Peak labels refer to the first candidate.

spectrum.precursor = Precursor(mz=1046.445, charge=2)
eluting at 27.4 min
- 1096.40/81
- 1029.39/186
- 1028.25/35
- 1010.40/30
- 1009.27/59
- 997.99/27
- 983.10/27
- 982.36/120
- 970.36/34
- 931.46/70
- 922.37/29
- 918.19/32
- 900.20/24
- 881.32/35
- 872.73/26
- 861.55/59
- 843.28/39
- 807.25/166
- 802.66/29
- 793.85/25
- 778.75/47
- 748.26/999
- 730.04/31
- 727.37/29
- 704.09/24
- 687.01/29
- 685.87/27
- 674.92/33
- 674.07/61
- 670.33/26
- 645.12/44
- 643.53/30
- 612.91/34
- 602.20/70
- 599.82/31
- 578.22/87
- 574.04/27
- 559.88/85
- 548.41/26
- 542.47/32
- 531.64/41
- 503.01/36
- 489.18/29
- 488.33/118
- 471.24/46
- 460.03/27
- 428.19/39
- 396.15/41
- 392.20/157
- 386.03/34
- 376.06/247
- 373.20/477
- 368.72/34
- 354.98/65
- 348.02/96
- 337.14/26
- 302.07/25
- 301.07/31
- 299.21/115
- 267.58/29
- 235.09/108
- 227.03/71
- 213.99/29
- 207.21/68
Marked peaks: y8 807.25; y3 392.20; b2 235.09; b3 348.02; y5 578.22; y11 1096.40; y10 1009.27; b9 881.32; y10 isotope 1010.40; y9 922.37
Peptide: YAISTSGNSDSSN[Deamidated]GGDSVNMK [confident]
Modified residues: deamidation on N13
Formula: C82H130N24O38S
Explained intensity: 17%

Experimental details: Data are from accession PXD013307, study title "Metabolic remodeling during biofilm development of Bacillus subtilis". The specimen is from Bacillus subtilis subsp. subtilis NCIB 3610 = ATCC 6051 = DSM 10. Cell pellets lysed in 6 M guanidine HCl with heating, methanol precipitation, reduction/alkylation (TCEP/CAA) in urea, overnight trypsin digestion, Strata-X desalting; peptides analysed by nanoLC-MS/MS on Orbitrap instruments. Conditions of this sample: strain: NCIB 3610; material: pellicle biofilm cells; time: 32 h. Proteolytic enzyme: trypsin. Precursor fragmentation: HCD. Low-resolution MS/MS; allow 0.5 m/z on fragment masses.